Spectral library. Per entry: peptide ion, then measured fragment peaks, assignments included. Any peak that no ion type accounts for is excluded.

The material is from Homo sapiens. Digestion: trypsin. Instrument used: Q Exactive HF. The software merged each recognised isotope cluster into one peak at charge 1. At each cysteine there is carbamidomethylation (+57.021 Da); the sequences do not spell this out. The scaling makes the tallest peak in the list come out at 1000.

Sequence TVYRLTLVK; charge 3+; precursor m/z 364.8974
147.113 | 1000 = y1
130.086 | 754 = y1-NH3
129.102 | 710 = y1-H2O
246.181 | 378 = y2
847.503 | 221 = b7
734.419 | 146 = b6
359.265 | 145 = y3
201.123 | 68 = b2
228.170 | 55 = y2-H2O
Certainty: probable, 90%